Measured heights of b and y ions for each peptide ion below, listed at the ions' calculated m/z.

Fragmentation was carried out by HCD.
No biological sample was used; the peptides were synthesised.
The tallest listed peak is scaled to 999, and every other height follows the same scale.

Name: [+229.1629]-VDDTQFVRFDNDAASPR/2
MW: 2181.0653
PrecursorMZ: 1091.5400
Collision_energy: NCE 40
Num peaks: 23
175.119 250 y1
272.172 300 y2
329.239 190 b1
359.204 80 y3
430.241 80 y4
444.266 380 b2
501.278 999 y5
559.292 539 b3
616.305 90 y6
660.340 120 b4
726.870 80 b10 2+
730.348 370 y7
788.399 280 b5
812.397 180 y14 2+
841.405 160 b12 2+
845.375 70 y8
869.911 70 y15 2+
912.442 20 b14 2+
935.467 200 b6
992.443 90 y9
1034.536 80 b7
1190.637 20 b8
1452.732 40 b10

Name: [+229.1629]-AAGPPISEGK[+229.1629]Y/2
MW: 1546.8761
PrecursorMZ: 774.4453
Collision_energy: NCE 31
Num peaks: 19
301.207 719 b1
372.244 779 b2
429.266 849 b3
511.790 50 y7 2+
526.319 180 b4
539.339 110 y2
560.316 529 y8 2+
596.361 559 y3
683.908 659 b10 2+
725.403 170 y4
736.456 310 b6
812.435 689 y5
823.488 180 b7
925.519 120 y6
952.530 410 b8
1022.572 559 y7
1119.625 919 y8
1176.646 999 y9
1247.683 759 y10

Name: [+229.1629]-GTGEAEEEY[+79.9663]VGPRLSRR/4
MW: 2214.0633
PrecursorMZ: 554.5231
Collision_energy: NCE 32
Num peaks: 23
175.119 120 y1
287.192 20 b1
314.198 20 y8 3+
388.239 100 b2
392.749 50 y6 2+
395.208 20 y9 3+
421.259 200 y7 2+
438.222 30 y10 3+
445.261 370 b3
470.794 180 y8 2+
481.236 20 y11 3+
524.251 20 y12 3+
547.930 40 y13 3+
574.303 999 b4
592.308 260 y9 2+
645.341 529 b5
656.830 450 y10 2+
721.351 470 y11 2+
774.383 190 b6
785.872 170 y12 2+
821.391 70 y13 2+
903.426 30 b7
1032.468 10 b8

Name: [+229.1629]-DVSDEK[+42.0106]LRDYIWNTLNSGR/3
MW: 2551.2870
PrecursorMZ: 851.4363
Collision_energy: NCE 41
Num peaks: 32
175.119 559 y1
232.140 150 y2
319.172 210 y3
345.197 979 b1
433.215 250 y4
444.266 280 b2
473.240 60 b6 2+
531.298 200 b3
546.299 200 y5
607.833 90 b8 2+
646.325 999 b4
647.347 450 y6
665.346 509 b9 2+
746.878 370 b10 2+
747.876 110 y12 2+
761.390 380 y7
775.367 430 b5
803.420 450 b11 2+
804.418 170 y13 2+
889.471 170 y14 2+
896.459 150 b12 2+
945.473 519 b6
947.469 609 y8
953.481 300 b13 2+
953.992 669 y15 2+
1004.005 90 b14 2+
1058.557 150 b7
1060.553 260 y9
1104.556 210 y18 2+
1189.595 80 b18 2+
1223.617 340 y10
1338.644 160 y11

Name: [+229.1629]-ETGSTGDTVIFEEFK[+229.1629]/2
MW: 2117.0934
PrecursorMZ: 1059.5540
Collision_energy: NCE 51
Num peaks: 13
359.213 999 b1
376.276 350 y1
460.260 350 b2
517.282 320 b3
523.344 150 y2
604.314 240 b4
652.387 50 y3
705.362 100 b5
762.383 90 b6
781.429 20 y4
877.410 589 b7
978.458 100 b8
1077.526 30 b9

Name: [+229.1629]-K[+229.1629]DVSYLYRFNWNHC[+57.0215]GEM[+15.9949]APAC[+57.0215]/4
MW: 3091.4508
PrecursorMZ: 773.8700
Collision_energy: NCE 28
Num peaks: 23
179.048 767 y1
250.086 186 y2
347.138 999 y3
351.731 163 b2 2+
401.265 46 b3 2+
418.175 116 y4
582.331 23 b10 3+
582.855 23 b6 2+
587.428 46 b1
644.357 46 b11 3+
682.372 139 b12 3+
702.455 46 b2
728.058 232 b13 3+
781.402 163 b14 3+
800.409 116 b15 3+
843.423 674 b16 3+
892.435 604 b17 3+
916.114 372 b18 3+
966.033 70 b11 2+
972.144 46 b20 3+
1023.054 163 b12 2+
1091.583 139 b13 2+
1264.631 23 b16 2+

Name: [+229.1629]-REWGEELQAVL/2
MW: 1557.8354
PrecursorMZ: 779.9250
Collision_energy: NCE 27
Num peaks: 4
508.754 50 b6 2+
629.325 350 b8 2+
664.843 799 b9 2+
714.378 999 b10 2+

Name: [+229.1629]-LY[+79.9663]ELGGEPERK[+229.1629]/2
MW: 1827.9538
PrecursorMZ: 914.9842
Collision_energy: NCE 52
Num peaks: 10
343.254 999 b1
376.276 719 y1
532.377 170 y2
586.284 300 b2
715.327 240 b3
758.472 190 y4
828.411 70 b4
885.432 50 b5
942.453 60 b6
1001.558 40 y7

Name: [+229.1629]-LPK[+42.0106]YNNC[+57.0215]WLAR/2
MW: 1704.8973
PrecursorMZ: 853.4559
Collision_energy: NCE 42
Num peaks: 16
175.119 749 y1
246.156 170 y2
343.254 999 b1
359.240 130 y3
501.285 40 b6 2+
581.300 40 b7 2+
610.413 330 b3
705.350 290 y5
773.476 120 b4
887.519 70 b5
933.436 100 y7
1001.562 80 b6
1096.499 120 y8
1161.592 50 b7
1266.605 60 y9
1363.658 250 y10

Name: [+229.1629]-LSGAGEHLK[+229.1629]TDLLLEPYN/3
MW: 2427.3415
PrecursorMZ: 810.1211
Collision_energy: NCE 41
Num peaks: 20
133.061 167 y1
296.124 295 y2
343.254 218 b1
393.177 256 y3
430.286 64 b2
441.238 359 b7 2+
487.308 77 b3
497.780 64 b8 2+
558.345 90 b4
615.366 115 b5
676.409 154 b9 2+
726.932 51 b10 2+
744.409 423 b6
784.446 999 b11 2+
840.988 282 b12 2+
881.468 103 b7
897.530 141 b13 2+
954.072 38 b14 2+
994.552 51 b8
1018.593 26 b15 2+

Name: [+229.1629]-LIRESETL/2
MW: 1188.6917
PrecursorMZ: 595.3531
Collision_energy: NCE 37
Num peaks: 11
132.102 330 y1
233.150 709 y2
343.254 410 b1
371.245 290 b4 2+
414.761 180 b5 2+
456.338 400 b2
479.282 999 b6 2+
529.806 749 b7 2+
734.368 110 y6
957.557 160 b6
1058.604 50 b7

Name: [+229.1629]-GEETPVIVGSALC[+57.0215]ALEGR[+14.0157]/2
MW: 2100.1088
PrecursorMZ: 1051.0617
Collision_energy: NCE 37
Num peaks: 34
189.135 240 y1
246.156 569 y2
287.192 160 b1
375.199 60 y3
416.234 490 b2
488.283 60 y4
545.277 999 b3
559.320 90 y5
646.325 949 b4
719.350 80 y6
743.377 60 b5
832.435 70 y7
842.446 609 b6
843.448 100 y16 2+
903.472 70 y8
955.530 549 b7
990.504 80 y9
1047.525 460 y10
1054.598 290 b8
1111.620 70 b9
1146.594 370 y11
1198.652 60 b10
1259.678 240 y12
1269.689 80 b11
1358.746 50 y13
1382.773 50 b12
1455.799 689 y14
1542.803 30 b13
1556.846 160 y15
1613.841 20 b14
1685.889 80 y16
1814.932 20 y17
1855.967 20 b16
1912.989 10 b17

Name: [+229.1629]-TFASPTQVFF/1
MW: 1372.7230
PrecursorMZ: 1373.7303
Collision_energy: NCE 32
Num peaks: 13
313.155 20 y2
331.218 170 b1
478.286 340 b2
549.323 609 b3
636.355 999 b4
733.408 30 b5
738.382 60 y6
825.414 30 y7
834.456 250 b6
896.451 20 y8
962.514 869 b7
1061.583 529 b8
1208.651 210 b9

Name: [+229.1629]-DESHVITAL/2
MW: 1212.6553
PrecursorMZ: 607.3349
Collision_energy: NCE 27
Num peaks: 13
203.139 50 y2
304.187 90 y3
349.669 480 b4 2+
399.203 999 b5 2+
417.271 70 y4
455.745 749 b6 2+
474.240 20 b2
506.269 639 b7 2+
541.788 460 b8 2+
561.272 30 b3
698.331 200 b4
797.399 250 b5
910.483 150 b6